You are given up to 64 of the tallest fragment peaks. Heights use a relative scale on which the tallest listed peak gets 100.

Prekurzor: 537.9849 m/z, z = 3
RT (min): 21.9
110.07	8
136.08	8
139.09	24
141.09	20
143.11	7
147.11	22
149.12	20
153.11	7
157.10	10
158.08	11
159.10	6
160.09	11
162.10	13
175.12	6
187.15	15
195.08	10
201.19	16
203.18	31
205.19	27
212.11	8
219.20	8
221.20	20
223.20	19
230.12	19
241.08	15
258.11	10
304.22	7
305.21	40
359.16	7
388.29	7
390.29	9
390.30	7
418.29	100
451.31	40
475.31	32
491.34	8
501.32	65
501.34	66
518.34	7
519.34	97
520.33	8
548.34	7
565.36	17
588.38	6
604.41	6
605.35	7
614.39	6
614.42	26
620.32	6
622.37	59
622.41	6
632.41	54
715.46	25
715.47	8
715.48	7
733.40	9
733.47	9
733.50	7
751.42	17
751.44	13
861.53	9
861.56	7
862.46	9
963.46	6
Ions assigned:
- 451.31: y1 +K[iTRAQ8plex]
- 565.36: y2 +N
- 622.37: y3 +G
- 751.42: y4 +E
- 418.29: b1 +[iTRAQ8plex]-L
- 519.34: b2 +T
- 632.41: b3 +I
- 733.47: b4 +T
- 861.53: b5 +Q
- 548.34: y2-NH3
- 605.35: y3-NH3
- 733.40: y4-H2O
- 862.46: y5-NH3
- 501.34: b2-H2O
- 614.42: b3-H2O
- 715.47: b4-H2O
- 390.30: a1
- 491.34: a2
- 305.21: intact tag
Best candidate: [iTRAQ8plex]-LTITQEGNK[iTRAQ8plex]
P(correct): 99%
Mods: an iTRAQ 8-plex tag on the N-terminus and an iTRAQ 8-plex tag on K9
Molecular formula: C56[13C]14H122N18[15N]2O22
Calculated mass: 1610.9453 Da
Mass error: -7.7 ppm
Cleavages seen: 8 of 8
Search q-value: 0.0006
Source protein: Fatty acid-binding protein, intestinal (FABP2, A0ABI7XLR3)
Taxon: Felis catus
Neutral mass: 1610.933 Da

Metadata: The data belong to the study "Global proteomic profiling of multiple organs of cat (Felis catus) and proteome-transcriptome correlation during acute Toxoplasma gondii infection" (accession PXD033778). Origin (species): Felis catus. Experimental condition: time: 7 days post-infection. Digestion: trypsin. The instrument in this experiment was TripleTOF 5600.